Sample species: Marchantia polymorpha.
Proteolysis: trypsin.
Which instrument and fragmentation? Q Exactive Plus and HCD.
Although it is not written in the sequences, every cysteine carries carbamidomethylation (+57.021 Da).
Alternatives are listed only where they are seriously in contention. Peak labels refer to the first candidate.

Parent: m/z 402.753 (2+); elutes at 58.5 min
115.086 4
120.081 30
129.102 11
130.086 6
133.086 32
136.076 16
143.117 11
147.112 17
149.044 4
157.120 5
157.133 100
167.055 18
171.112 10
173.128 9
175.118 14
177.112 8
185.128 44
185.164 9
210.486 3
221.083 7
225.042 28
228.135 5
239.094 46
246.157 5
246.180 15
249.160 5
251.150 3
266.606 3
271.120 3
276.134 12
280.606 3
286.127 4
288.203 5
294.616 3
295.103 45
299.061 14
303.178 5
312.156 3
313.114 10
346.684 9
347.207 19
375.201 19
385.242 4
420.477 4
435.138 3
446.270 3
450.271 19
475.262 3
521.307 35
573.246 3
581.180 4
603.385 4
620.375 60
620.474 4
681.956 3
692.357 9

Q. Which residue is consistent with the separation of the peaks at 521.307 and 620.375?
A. Gap of 99.068 observed, consistent with residue mass 99.068 for valine (V).

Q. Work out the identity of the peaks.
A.
157.133 → a2
620.375 → y6
185.128 → b2
521.307 → y5
120.081 → imm(F)
375.201 → int(VAGF)
450.271 → y4
147.112 → y1
246.180 → y2
276.134 → int(AGF)
129.102 → y1-H2O
143.117 → int(VA-CO)
171.112 → int(VA)
130.086 → y1-NH3
228.135 → int(VAG)

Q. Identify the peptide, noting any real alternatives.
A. ALVAGFVK (very strong, 98%)

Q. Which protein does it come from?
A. protein-serine/threonine phosphatase (AXG93_3817s1250, A0A176W298), residues 273 to 280.

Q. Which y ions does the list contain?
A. y1, y2, y4, y5 and y6.

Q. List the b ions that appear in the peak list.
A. b2.